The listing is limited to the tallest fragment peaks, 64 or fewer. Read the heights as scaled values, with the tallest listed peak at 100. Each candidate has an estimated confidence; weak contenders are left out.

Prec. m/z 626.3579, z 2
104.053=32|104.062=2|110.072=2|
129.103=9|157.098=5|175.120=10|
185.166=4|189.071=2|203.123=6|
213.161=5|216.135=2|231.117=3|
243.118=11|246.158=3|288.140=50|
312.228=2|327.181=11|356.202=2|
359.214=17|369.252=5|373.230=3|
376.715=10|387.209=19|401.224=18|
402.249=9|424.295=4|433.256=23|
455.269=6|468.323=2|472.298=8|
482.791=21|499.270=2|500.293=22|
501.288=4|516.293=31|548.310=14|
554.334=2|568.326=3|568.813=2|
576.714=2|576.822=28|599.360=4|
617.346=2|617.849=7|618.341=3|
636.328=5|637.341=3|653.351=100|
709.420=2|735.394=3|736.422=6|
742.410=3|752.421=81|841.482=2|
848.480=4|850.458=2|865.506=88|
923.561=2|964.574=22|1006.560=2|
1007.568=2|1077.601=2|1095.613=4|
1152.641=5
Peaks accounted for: y1 (175.120); y2 (246.158); y4 (402.249); y5 (516.293); y6 (653.351); y6++ (327.181); y7 (752.421); y7++ (376.715); y8 (865.506); y8++ (433.256); y9 (964.574); y9++ (482.791); y10 (1095.613); y10++ (548.310); y11 (1152.641); y11++ (576.822); b2 (157.098); b3 (288.140); b4 (387.209); b5 (500.293); b6 (599.360); b7 (736.422); b8 (850.458); b10 (1006.560); b11 (1077.601); y5-NH3 (499.270); y6-NH3 (636.328); y7-NH3 (735.394); y8-NH3 (848.480); a2 (129.103); a4 (359.214); a5 (472.298); precursor-H2O++ (617.346); precursor-NH3++ (617.849); VL-CO internal (185.166); GM internal (189.071); MV-CO internal (203.123); VL internal (213.161); MV internal (231.117); VLV internal (312.228); GMVL internal (401.224); imm(M) (104.053); imm(H) (110.072); b10 13C (1007.568)
Best hit: VGMVLVHNGVAR (99%)
Formula: C54H94N18O14S | Share of listed intensity explained: 91% | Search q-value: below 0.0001 | From protein: Molybdopterin synthase catalytic subunit (C3Y92_06845, A0A4P6HIR8) | Order not fixed by the main ion series: G9-V10

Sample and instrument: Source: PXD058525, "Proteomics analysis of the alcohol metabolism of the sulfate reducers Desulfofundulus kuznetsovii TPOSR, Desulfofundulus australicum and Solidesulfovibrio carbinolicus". The proteins had been digested by trypsin. Fragmentation: HCD; instrument: Orbitrap Exploris 480.